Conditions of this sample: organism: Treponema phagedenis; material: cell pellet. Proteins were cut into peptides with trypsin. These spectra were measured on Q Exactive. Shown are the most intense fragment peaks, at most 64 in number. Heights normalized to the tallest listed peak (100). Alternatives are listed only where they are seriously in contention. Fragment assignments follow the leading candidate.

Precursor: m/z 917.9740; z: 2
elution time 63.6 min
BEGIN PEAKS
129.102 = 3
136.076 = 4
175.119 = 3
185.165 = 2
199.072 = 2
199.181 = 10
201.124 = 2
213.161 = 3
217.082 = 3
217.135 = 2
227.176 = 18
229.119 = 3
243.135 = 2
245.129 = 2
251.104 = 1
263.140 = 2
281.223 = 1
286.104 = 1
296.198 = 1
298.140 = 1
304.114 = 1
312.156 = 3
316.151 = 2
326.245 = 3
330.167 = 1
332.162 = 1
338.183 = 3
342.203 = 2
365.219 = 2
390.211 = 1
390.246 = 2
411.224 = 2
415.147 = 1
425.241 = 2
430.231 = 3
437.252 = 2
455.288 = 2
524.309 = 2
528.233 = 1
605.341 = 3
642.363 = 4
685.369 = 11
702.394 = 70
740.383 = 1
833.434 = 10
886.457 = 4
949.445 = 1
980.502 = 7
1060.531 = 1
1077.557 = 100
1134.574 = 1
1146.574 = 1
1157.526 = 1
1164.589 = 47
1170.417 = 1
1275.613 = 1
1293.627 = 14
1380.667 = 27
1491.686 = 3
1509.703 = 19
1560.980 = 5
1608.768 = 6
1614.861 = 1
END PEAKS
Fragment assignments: 136.076: imm. Y; 175.119: y1; 185.165: internal LV-CO; 199.072: internal ES-H2O; 199.181: a2; 201.124: internal VE-CO; 213.161: internal LV; 217.082: internal ES; 217.135: internal PF-CO; 227.176: b2; 229.119: internal VE; 245.129: internal PF; 263.140: internal VY; 286.104: internal SES-H2O; 298.140: internal VES-H2O; 304.114: internal SES; 316.151: internal VES; 326.245: b3; 332.162: internal SPF; 338.183: y2; 342.203: internal LVE; 365.219: internal PPAV; 437.252: y3; 455.288: b4; 524.309: b5-H2O; 605.341: y5; 685.369: y6-NH3; 702.394: y6; 740.383: b7-H2O; 833.434: y7; 980.502: y8; 1060.531: y9-NH3; 1077.557: y9; 1146.574: y10-H2O; 1164.589: y10; 1275.613: y11-H2O; 1293.627: y11; 1380.667: y12; 1491.686: y13-H2O; 1509.703: y13; 1608.768: y14
Best hit: ILVESESPFMPPAVYR
Confidence: 0.99
Monoisotopic mass: 1833.9335 Da
Precursor error: -0.0 ppm
Bond coverage: 13 of 15
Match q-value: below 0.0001
Protein match: Hydrolase, TatD family (FUT82_06230, A0A0B7GR35)
Position in protein: 199-214
Precursor neutral mass: 1833.933 Da
Order not fixed by the main ion series: P12-A13